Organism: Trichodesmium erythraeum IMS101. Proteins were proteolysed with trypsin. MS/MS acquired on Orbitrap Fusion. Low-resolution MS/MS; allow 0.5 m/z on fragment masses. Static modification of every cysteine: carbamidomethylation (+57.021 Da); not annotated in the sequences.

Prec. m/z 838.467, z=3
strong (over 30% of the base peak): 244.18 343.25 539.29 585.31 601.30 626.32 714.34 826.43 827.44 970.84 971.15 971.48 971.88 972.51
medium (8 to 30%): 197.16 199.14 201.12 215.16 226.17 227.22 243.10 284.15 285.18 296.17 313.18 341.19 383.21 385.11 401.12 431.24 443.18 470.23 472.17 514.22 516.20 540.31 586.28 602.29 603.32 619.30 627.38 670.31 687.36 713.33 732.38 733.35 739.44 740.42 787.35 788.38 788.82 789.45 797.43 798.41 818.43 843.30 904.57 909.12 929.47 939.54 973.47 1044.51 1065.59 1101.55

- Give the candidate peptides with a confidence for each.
  IEAGTFLIAGAITNSDISISPVVPK 0.99

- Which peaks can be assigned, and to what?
  244.18 = y2, 343.25 = y3, 539.29 = y5, 626.32 = y6, 739.44 = y7, 826.43 = y8, 939.54 = y9, 470.23 = y9 2+, 243.10 = b2, 472.17 = b5, 619.30 = b6, 732.38 = b7, 1044.51 = b11, 687.36 = b14 2+, 226.17 = y2-H2O, 296.17 = b3-H2O, 601.30 = b6-H2O, 714.34 = b7-H2O, 215.16 = a2, 540.31 = y5 M+1, 602.29 = b6-H2O M+1, 627.38 = y6 M+1, 827.44 = y8 M+1

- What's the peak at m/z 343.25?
  That peak, m/z 343.25, is y3: the last 3 residues (VPK), charge 1+.